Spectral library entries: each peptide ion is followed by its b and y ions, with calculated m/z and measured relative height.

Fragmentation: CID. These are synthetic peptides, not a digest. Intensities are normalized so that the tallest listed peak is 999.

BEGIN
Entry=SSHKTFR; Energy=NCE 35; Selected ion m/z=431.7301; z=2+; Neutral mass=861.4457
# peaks
peak 175.071 I=114 [b2+],
peak 175.119 I=114 [y1+],
peak 220.616 I=16 [b4++],
peak 271.140 I=24 [b5++],
peak 276.169 I=132 [y4++],
peak 312.130 I=80 [b3+],
peak 322.187 I=67 [y2+],
peak 344.674 I=992 [b6++],
peak 344.698 I=992 [y5++],
peak 388.214 I=265 [y6++],
peak 423.235 I=999 [y3+],
peak 440.225 I=41 [b4+],
peak 551.330 I=353 [y4+],
peak 688.341 I=67 [b6+],
peak 688.389 I=67 [y5+],
peak 775.421 I=9 [y6+]
END

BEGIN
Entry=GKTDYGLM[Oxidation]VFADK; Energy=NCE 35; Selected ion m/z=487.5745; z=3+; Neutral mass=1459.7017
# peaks
peak 144.089 I=2 [b3++],
peak 147.113 I=33 [y1+],
peak 167.092 I=6 [y3++],
peak 186.124 I=135 [b2+],
peak 240.626 I=31 [y4++],
peak 262.140 I=65 [y2+],
peak 283.134 I=79 [b5++],
peak 287.171 I=15 [b3+],
peak 290.160 I=109 [y5++],
peak 311.645 I=19 [b6++],
peak 333.177 I=261 [y3+],
peak 363.678 I=575 [y6++],
peak 368.187 I=486 [b7++],
peak 402.198 I=94 [b4+],
peak 420.220 I=166 [y7++],
peak 441.705 I=999 [b8++],
peak 448.731 I=196 [y8++],
peak 480.245 I=572 [y4+],
peak 491.239 I=7 [b9++],
peak 530.263 I=85 [y9++],
peak 564.773 I=85 [b10++],
peak 565.262 I=160 [b5+],
peak 579.314 I=969 [y5+],
peak 587.776 I=31 [y10++],
peak 600.292 I=120 [b11++],
peak 622.283 I=301 [b6+],
peak 638.300 I=148 [y11++],
peak 657.805 I=166 [b12++],
peak 702.347 I=20 [y12++],
peak 726.349 I=694 [y6+],
peak 735.367 I=314 [b7+],
peak 839.433 I=14 [y7+],
peak 882.403 I=95 [b8+],
peak 896.455 I=12 [y8+],
peak 981.471 I=17 [b9+],
peak 1059.518 I=1 [y9+]
END

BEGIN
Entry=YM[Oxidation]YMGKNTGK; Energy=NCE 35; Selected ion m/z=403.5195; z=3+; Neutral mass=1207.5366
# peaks
peak 147.113 I=35 [y1+],
peak 153.095 I=2 [y3++],
peak 204.134 I=19 [y2+],
peak 210.116 I=11 [y4++],
peak 274.164 I=14 [y5++],
peak 302.674 I=94 [y6++],
peak 305.182 I=42 [y3+],
peak 311.106 I=137 [b2+],
peak 368.195 I=115 [y7++],
peak 395.667 I=21 [b6++],
peak 419.225 I=124 [y4+],
peak 449.726 I=999 [y8++],
peak 452.688 I=10 [b7++],
peak 474.169 I=65 [b3+],
peak 503.212 I=23 [b8++],
peak 523.244 I=665 [y9++],
peak 531.723 I=78 [b9++],
peak 547.320 I=21 [y5+],
peak 604.341 I=173 [y6+],
peak 605.210 I=69 [b4+],
peak 662.231 I=28 [b5+],
peak 735.382 I=24 [y7+],
peak 790.326 I=14 [b6+],
peak 898.445 I=2 [y8+],
peak 904.369 I=4 [b7+]
END

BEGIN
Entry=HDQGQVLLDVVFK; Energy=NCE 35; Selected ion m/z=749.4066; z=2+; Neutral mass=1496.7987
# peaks
peak 253.093 I=287 [b2+],
peak 294.181 I=320 [y2+],
peak 333.154 I=24 [b6++],
peak 381.152 I=57 [b3+],
peak 389.696 I=65 [b7++],
peak 393.250 I=175 [y3+],
peak 417.260 I=8 [y7++],
peak 438.173 I=38 [b4+],
peak 446.238 I=86 [b8++],
peak 492.318 I=562 [y4+],
peak 503.751 I=112 [b9++],
peak 553.285 I=150 [b10++],
peak 559.334 I=7 [y10++],
peak 566.232 I=220 [b5+],
peak 602.820 I=54 [b11++],
peak 607.345 I=305 [y5+],
peak 623.364 I=17 [y11++],
peak 665.300 I=402 [b6+],
peak 676.354 I=30 [b12++],
peak 680.877 I=44 [y12++],
peak 720.429 I=303 [y6+],
peak 778.384 I=302 [b7+],
peak 833.513 I=510 [y7+],
peak 891.468 I=293 [b8+],
peak 932.582 I=359 [y8+],
peak 1006.495 I=999 [b9+],
peak 1060.640 I=120 [y9+],
peak 1105.564 I=493 [b10+],
peak 1117.662 I=630 [y10+],
peak 1204.632 I=744 [b11+],
peak 1245.720 I=653 [y11+],
peak 1351.700 I=239 [b12+],
peak 1360.747 I=419 [y12+]
END

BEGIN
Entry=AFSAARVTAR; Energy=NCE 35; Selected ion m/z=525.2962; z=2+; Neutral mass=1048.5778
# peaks
peak 175.119 I=550 [y1+],
peak 219.113 I=427 [b2+],
peak 246.156 I=143 [y2+],
peak 301.690 I=43 [y5++],
peak 306.145 I=237 [b3+],
peak 337.209 I=123 [y6++],
peak 347.204 I=313 [y3+],
peak 352.198 I=72 [b7++],
peak 372.727 I=99 [y7++],
peak 377.182 I=92 [b4+],
peak 416.243 I=329 [y8++],
peak 438.240 I=76 [b9++],
peak 446.272 I=604 [y4+],
peak 448.219 I=106 [b5+],
peak 489.778 I=276 [y9++],
peak 602.373 I=40 [y5+],
peak 604.320 I=263 [b6+],
peak 673.410 I=96 [y6+],
peak 703.389 I=180 [b7+],
peak 744.448 I=39 [y7+],
peak 804.436 I=289 [b8+],
peak 831.480 I=247 [y8+],
peak 875.473 I=999 [b9+]
END

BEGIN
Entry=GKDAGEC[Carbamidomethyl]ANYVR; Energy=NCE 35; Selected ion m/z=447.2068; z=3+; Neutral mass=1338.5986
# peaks
peak 175.119 I=124 [y1+],
peak 186.124 I=177 [b2+],
peak 215.108 I=10 [b5++],
peak 219.129 I=46 [y3++],
peak 274.187 I=452 [y2+],
peak 276.150 I=113 [y4++],
peak 279.630 I=88 [b6++],
peak 301.151 I=27 [b3+],
peak 311.669 I=74 [y5++],
peak 359.645 I=466 [b7++],
peak 372.188 I=224 [b4+],
peak 391.684 I=620 [y6++],
peak 395.163 I=629 [b8++],
peak 429.209 I=146 [b5+],
peak 437.251 I=781 [y3+],
peak 452.185 I=2 [b9++],
peak 456.206 I=11 [y7++],
peak 484.716 I=177 [y8++],
peak 520.235 I=72 [y9++],
peak 551.294 I=999 [y4+],
peak 558.252 I=326 [b6+],
peak 577.748 I=85 [y10++],
peak 583.251 I=72 [b11++],
peak 622.331 I=510 [y5+],
peak 718.282 I=122 [b7+],
peak 782.361 I=92 [y6+],
peak 789.320 I=96 [b8+],
peak 903.362 I=32 [b9+],
peak 968.425 I=2 [y8+],
peak 1066.426 I=6 [b10+]
END

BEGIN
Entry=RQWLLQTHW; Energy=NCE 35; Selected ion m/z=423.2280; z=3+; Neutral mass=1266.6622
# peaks
peak 143.087 I=9 [b2++],
peak 205.097 I=413 [y1+],
peak 222.106 I=77 [y3++],
peak 236.127 I=18 [b3++],
peak 285.167 I=131 [b2+],
peak 286.135 I=146 [y4++],
peak 292.669 I=348 [b4++],
peak 342.156 I=43 [y2+],
peak 342.677 I=254 [y5++],
peak 349.211 I=651 [b5++],
peak 399.219 I=112 [y6++],
peak 413.240 I=999 [b6++],
peak 443.204 I=217 [y3+],
peak 463.764 I=51 [b7++],
peak 471.246 I=76 [b3+],
peak 492.259 I=38 [y7++],
peak 532.293 I=420 [b8++],
peak 571.262 I=829 [y4+],
peak 584.330 I=783 [b4+],
peak 684.346 I=274 [y5+],
peak 697.414 I=170 [b5+],
peak 797.430 I=11 [y6+]
END

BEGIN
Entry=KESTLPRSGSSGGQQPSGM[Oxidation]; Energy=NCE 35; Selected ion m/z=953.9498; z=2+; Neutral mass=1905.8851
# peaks
peak 310.107 I=31 [y3+],
peak 345.177 I=19 [b3+],
peak 407.159 I=495 [y4+],
peak 446.225 I=16 [b4+],
peak 522.278 I=2 [b10++],
peak 535.218 I=53 [y5+],
peak 559.309 I=170 [b5+],
peak 565.794 I=2 [b11++],
peak 594.304 I=4 [b12++],
peak 626.273 I=2 [y13++],
peak 656.361 I=22 [b6+],
peak 663.277 I=12 [y6+],
peak 674.799 I=91 [y14++],
peak 686.844 I=28 [b14++],
peak 720.298 I=29 [y7+],
peak 731.341 I=23 [y15++],
peak 750.874 I=341 [b15++],
peak 777.320 I=58 [y8+],
peak 781.865 I=23 [y16++],
peak 799.400 I=109 [b16++],
peak 812.462 I=110 [b7+],
peak 825.381 I=111 [y17++],
peak 842.916 I=297 [b17++],
peak 864.352 I=56 [y9+],
peak 871.427 I=347 [b18++],
peak 889.902 I=93 [y18++],
peak 899.495 I=125 [b8+],
peak 956.516 I=8 [b9+],
peak 1008.405 I=42 [y11+],
peak 1043.548 I=48 [b10+],
peak 1095.437 I=51 [y12+],
peak 1130.580 I=66 [b11+],
peak 1187.601 I=98 [b12+],
peak 1244.623 I=143 [b13+],
peak 1251.538 I=35 [y13+],
peak 1348.591 I=747 [y14+],
peak 1372.682 I=331 [b14+],
peak 1461.675 I=71 [y15+],
peak 1500.740 I=999 [b15+],
peak 1562.723 I=37 [y16+],
peak 1597.793 I=2 [b16+],
peak 1649.755 I=78 [y17+],
peak 1684.825 I=3 [b17+],
peak 1741.846 I=5 [b18+],
peak 1778.797 I=18 [y18+]
END